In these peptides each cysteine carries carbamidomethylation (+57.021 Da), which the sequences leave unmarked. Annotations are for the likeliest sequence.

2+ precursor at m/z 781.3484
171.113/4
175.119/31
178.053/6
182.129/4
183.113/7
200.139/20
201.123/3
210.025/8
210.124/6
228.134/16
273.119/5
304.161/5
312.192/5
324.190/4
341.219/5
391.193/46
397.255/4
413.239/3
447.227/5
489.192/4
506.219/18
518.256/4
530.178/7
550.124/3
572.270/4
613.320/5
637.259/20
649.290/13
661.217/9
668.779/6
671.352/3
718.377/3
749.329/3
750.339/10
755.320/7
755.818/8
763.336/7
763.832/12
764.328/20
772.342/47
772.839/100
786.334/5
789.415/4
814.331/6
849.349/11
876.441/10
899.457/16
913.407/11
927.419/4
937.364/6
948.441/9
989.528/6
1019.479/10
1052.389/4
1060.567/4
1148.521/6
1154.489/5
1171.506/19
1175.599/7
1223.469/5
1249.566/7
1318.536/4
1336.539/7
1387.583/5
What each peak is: y1+ at 175.119 | y2+ at 304.161 | y3+ at 391.193 | y4+ at 506.219 | y5+ at 637.259 | y6+ at 750.339 | y7+ at 913.407 | b2+ at 228.134 | b3+ at 341.219 | b6+ at 649.290 | b10+ at 1171.506 | b12+ at 1387.583 | y4-NH3+ at 489.192 | b2-H2O+ at 210.124 | b3-NH3+ at 324.190 | b10-NH3+ at 1154.489 | a2+ at 200.139 | prec-H2O++ at 772.342 | prec-NH3++ at 772.839 | internal LG at 171.113
What it could be:
* QVLGNDYIMDSER with a sodium ion in place of a proton (+21.982 Da) (unlocalised) - 90%
Protein match: Phycobilisome 32.1 kDa linker polypeptide, phycocyanin-associated, rod 1 (cpcC1, P73203)
Protein's organism: Synechocystis sp.
Precursor neutral mass: 1560.682 Da

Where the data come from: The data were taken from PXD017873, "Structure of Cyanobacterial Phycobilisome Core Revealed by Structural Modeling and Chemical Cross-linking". Organism of origin: Synechocystis sp. PCC 6803 substr. GT-S. Conditions of this sample: treatment: BS3 chemical cross-linking. Enzyme used for proteolysis: trypsin. Analysis was carried out on Q Exactive HF.